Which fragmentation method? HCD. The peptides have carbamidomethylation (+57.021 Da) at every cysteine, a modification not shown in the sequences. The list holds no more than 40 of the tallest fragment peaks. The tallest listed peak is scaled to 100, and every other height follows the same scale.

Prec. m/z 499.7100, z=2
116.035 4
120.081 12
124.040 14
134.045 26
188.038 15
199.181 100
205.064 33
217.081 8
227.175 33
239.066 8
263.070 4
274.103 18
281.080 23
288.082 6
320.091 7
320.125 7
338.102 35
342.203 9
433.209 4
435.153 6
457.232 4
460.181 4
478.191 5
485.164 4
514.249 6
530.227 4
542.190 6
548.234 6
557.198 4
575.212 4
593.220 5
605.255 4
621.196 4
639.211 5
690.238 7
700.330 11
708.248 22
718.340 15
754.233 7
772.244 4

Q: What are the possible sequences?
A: LLDDGFGM(+15.99)D
Conf.: 99%
Could also be: none found

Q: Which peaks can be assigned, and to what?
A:
116.035: y1-H2O
120.081: imm(F)
134.045: y1
199.181: a2
205.064: GM(+15.99) internal
217.081: y2-CH4SO
227.175: b2
263.070: y2-H2O
274.103: y3-CH4SO
281.080: y2
288.082: DDG internal
320.091: y3-H2O
320.125: DGF internal
338.102: y3
342.203: b3
435.153: DDGF internal
457.232: b4
478.191: y5-CH4SO
514.249: b5
542.190: y5
593.220: y6-CH4SO
639.211: y6-H2O
700.330: b7-H2O
708.248: y7-CH4SO
718.340: b7
754.233: y7-H2O
772.244: y7

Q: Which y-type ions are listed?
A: y1, y2, y3, y5 and y7.

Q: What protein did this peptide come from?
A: Heat shock protein beta-8 (HSPB8, Q9UJY1), residues 30 to 38.

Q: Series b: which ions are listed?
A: b2, b3, b4, b5 and b7.